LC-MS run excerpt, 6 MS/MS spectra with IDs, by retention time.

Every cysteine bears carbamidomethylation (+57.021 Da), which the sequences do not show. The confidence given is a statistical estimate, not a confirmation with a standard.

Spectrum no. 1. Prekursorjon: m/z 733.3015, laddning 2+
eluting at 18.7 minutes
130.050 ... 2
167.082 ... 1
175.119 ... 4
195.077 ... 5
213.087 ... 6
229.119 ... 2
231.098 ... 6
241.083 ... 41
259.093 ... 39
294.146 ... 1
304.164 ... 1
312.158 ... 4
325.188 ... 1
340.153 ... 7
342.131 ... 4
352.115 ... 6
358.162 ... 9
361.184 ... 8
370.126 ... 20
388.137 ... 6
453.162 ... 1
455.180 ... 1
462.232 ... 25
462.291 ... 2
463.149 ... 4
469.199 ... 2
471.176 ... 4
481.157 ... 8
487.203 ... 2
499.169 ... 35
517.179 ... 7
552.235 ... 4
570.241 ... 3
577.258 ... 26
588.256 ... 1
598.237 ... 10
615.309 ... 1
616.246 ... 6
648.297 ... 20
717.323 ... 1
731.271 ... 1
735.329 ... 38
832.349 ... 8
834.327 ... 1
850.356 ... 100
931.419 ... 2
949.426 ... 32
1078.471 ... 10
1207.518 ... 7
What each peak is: 850.356 (y8), 241.083 (b2-H2O), 259.093 (b2), 735.329 (y7), 499.169 (b4-H2O), 949.426 (y9), 577.258 (y5), 462.232 (y4), 370.126 (b3-H2O), 648.297 (y6), 1078.471 (y10), 598.237 (b5-H2O), 358.162 (int. EEV), 361.184 (y3), 832.349 (y8-H2O), 1207.518 (y11), 517.179 (b4), 340.153 (int. EEV-H2O), 231.098 (a2), 388.137 (b3), 616.246 (b5), 175.119 (y1), 229.119 (int. EV), 487.203 (int. EEEV), 931.419 (y9-H2O), 717.323 (y7-H2O), 731.271 (b6), 588.256 (a5), 304.164 (y2)
Sequences that fit:
- EEEEVDSADTGER [almost certain]
Elemental formula: C56H88N16O30

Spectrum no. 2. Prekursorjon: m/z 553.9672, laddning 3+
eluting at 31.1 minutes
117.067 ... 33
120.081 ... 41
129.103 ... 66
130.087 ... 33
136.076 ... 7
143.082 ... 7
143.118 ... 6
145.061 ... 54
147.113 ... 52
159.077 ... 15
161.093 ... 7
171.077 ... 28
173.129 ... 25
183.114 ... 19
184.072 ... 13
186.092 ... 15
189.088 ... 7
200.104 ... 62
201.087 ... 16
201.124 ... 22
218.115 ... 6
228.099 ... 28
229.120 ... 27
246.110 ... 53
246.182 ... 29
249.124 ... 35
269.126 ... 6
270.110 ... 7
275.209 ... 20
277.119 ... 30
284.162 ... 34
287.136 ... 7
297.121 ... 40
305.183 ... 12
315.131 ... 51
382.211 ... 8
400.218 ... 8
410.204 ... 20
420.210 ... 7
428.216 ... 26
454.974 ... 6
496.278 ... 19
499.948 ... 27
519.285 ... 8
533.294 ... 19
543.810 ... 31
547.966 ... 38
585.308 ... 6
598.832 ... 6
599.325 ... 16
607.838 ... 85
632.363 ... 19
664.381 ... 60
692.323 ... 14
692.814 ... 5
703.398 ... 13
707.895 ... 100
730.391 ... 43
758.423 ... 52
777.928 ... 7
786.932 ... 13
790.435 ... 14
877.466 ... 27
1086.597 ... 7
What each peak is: 707.895 (y12^2), 607.838 (y10^2), 129.103 (y1-H2O), 664.381 (y11^2), 145.061 (b2), 246.110 (b3), 147.113 (y1), 758.423 (y13^2), 315.131 (b4-H2O), 730.391 (y6), 547.966 (precursor-H2O^3), 117.067 (a2), 130.087 (y1-NH3), 543.810 (y9^2), 246.182 (y2), 171.077 (int. TS-H2O), 228.099 (b3-H2O), 428.216 (b5-H2O), 173.129 (int. SI-CO), 201.124 (int. SI), 183.114 (int. SI-H2O), 496.278 (y4), 599.325 (y10-NH3^2), 159.077 (int. GT), 786.932 (y14^2), 189.088 (int. TS), 136.076 (immonium Y), 777.928 (y14-H2O^2), 161.093 (int. TS-CO), 218.115 (a3), 598.832 (y10-H2O^2)
Sequences that fit:
- SGTSIQSLRPHSYVK [almost certain]
Elemental formula: C72H118N22O23

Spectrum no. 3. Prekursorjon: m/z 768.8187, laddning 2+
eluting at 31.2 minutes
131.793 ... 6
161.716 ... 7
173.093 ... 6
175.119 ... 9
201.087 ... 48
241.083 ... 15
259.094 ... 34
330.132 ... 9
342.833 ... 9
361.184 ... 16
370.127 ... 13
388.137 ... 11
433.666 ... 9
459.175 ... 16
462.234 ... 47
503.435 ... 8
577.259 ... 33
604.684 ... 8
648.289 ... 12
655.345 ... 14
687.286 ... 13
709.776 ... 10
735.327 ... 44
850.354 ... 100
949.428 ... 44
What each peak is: 850.354 (y8), 201.087 (b2), 462.234 (y4), 735.327 (y7), 949.428 (y9), 259.094 (int. EE), 577.259 (y5), 361.184 (y3), 459.175 (b4), 241.083 (int. EE-H2O), 370.127 (int. EEE-H2O), 687.286 (b6), 648.289 (y6), 388.137 (int. EEE), 330.132 (b3), 175.119 (y1), 173.093 (a2)
Sequences that fit:
- AEEEEVDSADTGER [almost certain]
Elemental formula: C59H93N17O31

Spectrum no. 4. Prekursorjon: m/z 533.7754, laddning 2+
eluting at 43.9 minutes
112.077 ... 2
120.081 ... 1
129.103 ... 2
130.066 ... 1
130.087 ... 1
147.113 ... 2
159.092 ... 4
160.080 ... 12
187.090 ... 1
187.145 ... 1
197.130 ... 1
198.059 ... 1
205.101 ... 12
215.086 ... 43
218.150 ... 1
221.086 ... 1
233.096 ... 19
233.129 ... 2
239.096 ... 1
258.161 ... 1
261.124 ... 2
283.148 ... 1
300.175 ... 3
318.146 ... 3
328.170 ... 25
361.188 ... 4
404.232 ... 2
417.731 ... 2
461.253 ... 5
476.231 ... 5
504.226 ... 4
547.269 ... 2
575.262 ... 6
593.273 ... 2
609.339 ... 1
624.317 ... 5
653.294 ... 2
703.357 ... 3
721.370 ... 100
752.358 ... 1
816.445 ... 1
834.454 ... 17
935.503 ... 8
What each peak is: 721.370 (y6), 215.086 (b2-H2O), 328.170 (b3-H2O), 233.096 (b2), 834.454 (y7), 205.101 (a2), 935.503 (y8), 575.262 (int. PYGWA), 461.253 (y4), 624.317 (y5), 361.188 (y6^2), 504.226 (int. PYGW), 159.092 (immonium W), 318.146 (int. PYG), 417.731 (y7^2), 129.103 (y1-H2O), 147.113 (y1), 233.129 (int. PY-CO), 404.232 (y3), 261.124 (int. PY), 130.087 (y1-NH3), 218.150 (y2)
Sequences that fit:
- MTIPYGWAK [almost certain]
Elemental formula: C51H75N11O12S

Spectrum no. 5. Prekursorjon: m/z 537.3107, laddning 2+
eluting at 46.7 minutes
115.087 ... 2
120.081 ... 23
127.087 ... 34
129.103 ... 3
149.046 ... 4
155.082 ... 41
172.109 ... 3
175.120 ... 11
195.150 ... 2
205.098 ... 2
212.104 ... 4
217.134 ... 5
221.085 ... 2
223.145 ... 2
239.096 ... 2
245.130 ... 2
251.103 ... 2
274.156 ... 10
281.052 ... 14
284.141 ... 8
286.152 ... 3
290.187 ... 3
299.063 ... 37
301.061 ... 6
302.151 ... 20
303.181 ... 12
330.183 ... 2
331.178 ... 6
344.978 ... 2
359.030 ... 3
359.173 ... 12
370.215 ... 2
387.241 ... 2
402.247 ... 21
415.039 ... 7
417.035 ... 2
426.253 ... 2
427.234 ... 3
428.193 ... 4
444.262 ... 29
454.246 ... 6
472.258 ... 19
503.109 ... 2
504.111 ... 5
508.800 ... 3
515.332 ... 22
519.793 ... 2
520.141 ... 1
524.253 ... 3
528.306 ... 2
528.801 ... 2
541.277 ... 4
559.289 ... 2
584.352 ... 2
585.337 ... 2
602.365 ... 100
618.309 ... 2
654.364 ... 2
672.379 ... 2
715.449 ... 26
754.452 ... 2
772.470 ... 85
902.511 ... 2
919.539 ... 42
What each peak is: 602.365 (y5), 772.470 (y7), 919.539 (y8), 155.082 (b2), 127.087 (a2), 444.262 (a5), 715.449 (y6), 120.081 (immonium F), 515.332 (y4), 402.247 (y3), 302.151 (b3), 472.258 (b5), 303.181 (y2), 359.173 (b4), 175.120 (y1), 274.156 (a3), 284.141 (b3-H2O), 331.178 (a4), 454.246 (b5-H2O), 217.134 (int. PF-CO), 541.277 (b6-H2O), 286.152 (y2-NH3), 508.800 (y9^2), 528.801 (precursor-NH3^2), 654.364 (b7-H2O), 245.130 (int. PF), 585.337 (y5-NH3), 528.306 (precursor-H2O^2), 672.379 (b7), 205.098 (int. FG), 559.289 (b6), 584.352 (y5-H2O), 902.511 (y8-NH3)
Sequences that fit:
- GPFGLSLVQR [almost certain]
Elemental formula: C49H80N14O13

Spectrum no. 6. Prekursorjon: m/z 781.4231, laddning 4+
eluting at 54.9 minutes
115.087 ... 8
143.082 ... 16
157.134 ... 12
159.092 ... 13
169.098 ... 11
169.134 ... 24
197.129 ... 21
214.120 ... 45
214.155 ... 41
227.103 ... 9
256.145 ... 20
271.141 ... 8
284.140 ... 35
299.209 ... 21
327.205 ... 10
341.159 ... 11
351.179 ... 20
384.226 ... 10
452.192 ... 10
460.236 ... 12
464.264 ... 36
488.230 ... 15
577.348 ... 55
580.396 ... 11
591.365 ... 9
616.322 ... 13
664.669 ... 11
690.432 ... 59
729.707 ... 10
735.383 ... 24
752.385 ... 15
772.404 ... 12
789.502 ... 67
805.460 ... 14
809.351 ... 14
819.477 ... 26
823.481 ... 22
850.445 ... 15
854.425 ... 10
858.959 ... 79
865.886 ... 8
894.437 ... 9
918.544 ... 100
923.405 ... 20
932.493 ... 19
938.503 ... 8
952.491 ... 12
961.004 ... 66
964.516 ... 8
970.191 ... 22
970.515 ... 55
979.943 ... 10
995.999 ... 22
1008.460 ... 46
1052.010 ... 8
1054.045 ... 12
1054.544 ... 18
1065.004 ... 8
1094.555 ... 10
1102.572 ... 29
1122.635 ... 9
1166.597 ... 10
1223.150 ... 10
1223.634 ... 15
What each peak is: 918.544 (b8), 789.502 (b7), 690.432 (b6), 970.515 (y25^3), 577.348 (b5), 214.120 (b2), 464.264 (b4), 197.129 (y2-H2O), 351.179 (b3), 932.493 (b24^3), 1054.544 (y18^2), 488.230 (int. PWGF), 850.445 (y15-H2O^2), 159.092 (immonium W), 952.491 (y17-H2O^2), 1094.555 (y19-NH3^2)
Sequences that fit:
- VNHLILVEPWGFPERPDLADQDRPIPV [highly likely]
Elemental formula: C144H220N38O40

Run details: Species: Homo sapiens. Tandem mass spectra were obtained by HCD.